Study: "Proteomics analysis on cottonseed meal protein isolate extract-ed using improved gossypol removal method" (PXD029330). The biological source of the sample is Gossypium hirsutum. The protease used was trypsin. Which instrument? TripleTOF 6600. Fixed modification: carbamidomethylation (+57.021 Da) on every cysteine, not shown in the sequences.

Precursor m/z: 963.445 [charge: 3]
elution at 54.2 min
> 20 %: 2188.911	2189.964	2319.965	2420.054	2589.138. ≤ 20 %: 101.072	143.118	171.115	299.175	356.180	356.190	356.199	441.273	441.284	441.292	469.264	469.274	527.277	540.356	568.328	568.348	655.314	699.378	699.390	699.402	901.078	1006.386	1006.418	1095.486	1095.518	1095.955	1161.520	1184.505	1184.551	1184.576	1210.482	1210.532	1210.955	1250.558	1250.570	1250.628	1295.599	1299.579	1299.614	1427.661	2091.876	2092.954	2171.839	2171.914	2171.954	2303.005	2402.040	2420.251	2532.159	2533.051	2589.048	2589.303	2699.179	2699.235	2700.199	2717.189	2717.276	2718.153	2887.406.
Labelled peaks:
- y18, 2189.964
- y20, 2420.054
- y18^2, 1095.486
- b4, 356.190
- y20^2, 1210.532
- y9, 1184.551
- b6, 568.348
- b3, 299.175
- b5, 469.274
- y10, 1299.579
- a2, 143.118
- Imm-Q, 101.072
- y23-18, 2700.199
- a5, 441.284
- y22^2, 1295.599
- y18-18, 2171.914
- b2, 171.115
- b7, 699.390
- y20-18, 2402.040
- y19-18, 2303.005
- y4, 527.277
- a6, 540.356
- y5, 655.314
- y11, 1427.661
Top hit: GIQGIVMPGCAETFQDSQQWQHQSR [0.90]
Mods: only the fixed ones; Chemical formula: C122H186N38O40S2; Calculated mass: 2887.3130 Da; Share of listed intensity explained: 46%; Cleavages seen: 11 of 24; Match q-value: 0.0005; Order not shown by the fragments: G1-I2, P8-F14, S17-W20, H22-R25